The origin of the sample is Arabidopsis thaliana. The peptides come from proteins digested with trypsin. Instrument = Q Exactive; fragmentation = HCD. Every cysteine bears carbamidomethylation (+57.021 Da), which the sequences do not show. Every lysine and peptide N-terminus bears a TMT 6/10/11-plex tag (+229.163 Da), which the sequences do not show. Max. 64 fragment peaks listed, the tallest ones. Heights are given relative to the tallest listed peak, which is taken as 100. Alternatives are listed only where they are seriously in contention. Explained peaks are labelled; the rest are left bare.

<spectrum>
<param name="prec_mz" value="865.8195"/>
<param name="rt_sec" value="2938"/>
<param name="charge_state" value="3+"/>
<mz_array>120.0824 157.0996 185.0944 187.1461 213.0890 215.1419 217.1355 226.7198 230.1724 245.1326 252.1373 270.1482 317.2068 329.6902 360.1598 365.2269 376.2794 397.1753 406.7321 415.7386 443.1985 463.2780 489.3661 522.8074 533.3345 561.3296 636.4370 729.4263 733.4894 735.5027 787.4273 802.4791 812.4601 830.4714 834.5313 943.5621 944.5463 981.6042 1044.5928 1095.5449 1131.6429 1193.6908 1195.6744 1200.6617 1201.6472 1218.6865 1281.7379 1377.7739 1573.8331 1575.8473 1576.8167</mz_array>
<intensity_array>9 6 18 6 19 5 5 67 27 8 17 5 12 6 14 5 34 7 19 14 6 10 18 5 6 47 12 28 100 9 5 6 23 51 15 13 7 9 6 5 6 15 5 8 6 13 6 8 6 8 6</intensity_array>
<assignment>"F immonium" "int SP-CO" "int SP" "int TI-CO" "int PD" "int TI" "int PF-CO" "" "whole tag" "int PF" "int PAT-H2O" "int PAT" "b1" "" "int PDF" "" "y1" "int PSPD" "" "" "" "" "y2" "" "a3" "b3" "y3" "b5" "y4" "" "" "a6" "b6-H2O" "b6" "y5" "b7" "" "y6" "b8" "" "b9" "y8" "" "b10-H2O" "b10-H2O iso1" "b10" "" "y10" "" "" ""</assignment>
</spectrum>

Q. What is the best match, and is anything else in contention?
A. SPFPATITSSPSPDFTPFLK
Posterior probability: 0.99

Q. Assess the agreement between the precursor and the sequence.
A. m/z calculated: 865.8085. Resulting error: +12.7 ppm.

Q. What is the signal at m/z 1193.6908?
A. Peak m/z 1193.6908 -> y8: the last 8 residues (PDFTPFLK), charge 1+.